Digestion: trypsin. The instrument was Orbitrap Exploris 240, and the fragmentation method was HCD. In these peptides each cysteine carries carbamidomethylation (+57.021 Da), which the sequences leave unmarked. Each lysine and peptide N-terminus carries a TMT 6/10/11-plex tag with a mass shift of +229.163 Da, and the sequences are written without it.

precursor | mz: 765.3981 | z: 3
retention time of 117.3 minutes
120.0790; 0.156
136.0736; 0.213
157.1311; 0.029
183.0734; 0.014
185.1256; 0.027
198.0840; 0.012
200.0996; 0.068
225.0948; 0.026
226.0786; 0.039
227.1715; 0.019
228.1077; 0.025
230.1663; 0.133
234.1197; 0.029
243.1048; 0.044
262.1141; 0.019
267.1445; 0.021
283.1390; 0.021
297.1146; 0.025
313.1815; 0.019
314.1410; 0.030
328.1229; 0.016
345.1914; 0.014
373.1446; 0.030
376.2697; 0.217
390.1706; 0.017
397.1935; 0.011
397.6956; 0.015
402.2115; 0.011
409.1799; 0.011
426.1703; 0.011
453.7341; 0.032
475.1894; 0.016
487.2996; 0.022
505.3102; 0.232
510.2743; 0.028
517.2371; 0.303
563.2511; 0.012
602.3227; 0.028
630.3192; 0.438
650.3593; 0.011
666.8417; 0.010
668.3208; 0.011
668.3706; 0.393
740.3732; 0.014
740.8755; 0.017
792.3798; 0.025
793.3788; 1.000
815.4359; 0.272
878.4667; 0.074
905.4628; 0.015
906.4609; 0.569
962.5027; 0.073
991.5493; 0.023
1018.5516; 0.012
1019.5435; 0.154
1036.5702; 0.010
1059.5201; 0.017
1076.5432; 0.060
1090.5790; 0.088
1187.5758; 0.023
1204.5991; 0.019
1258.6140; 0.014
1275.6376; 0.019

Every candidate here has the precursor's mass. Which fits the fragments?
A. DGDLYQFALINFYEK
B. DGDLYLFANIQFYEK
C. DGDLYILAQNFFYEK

Option: C; peptide: DGDLYILAQNFFYEK. The number of matched b and y ions is 9 for A, 10 for B and 16 for C.

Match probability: 99%
Assignments: [(120.0790, "immonium F"), (136.0736, "immonium Y"), (157.1311, "internal LA-CO"), (185.1256, "internal LA"), (200.0996, "internal AQ"), (227.1715, "internal IL"), (230.1663, "intact tag"), (234.1197, "internal NF-CO"), (243.1048, "internal QN"), (262.1141, "internal NF"), (313.1815, "internal LAQ"), (314.1410, "internal AQN"), (345.1914, "b1"), (376.2697, "y1"), (390.1706, "internal QNF"), (402.2115, "b2"), (409.1799, "internal NFF"), (487.2996, "y2-H2O"), (505.3102, "y2"), (517.2371, "b3"), (602.3227, "a4"), (630.3192, "b4"), (650.3593, "y3-H2O"), (668.3706, "y3"), (793.3788, "b5"), (815.4359, "y4"), (878.4667, "a6"), (906.4609, "b6"), (962.5027, "y5"), (991.5493, "a7"), (1019.5435, "b7"), (1059.5201, "y6-NH3"), (1076.5432, "y6"), (1090.5790, "b8"), (1187.5758, "y7-NH3"), (1204.5991, "y7"), (1258.6140, "y8-NH3"), (1275.6376, "y8")]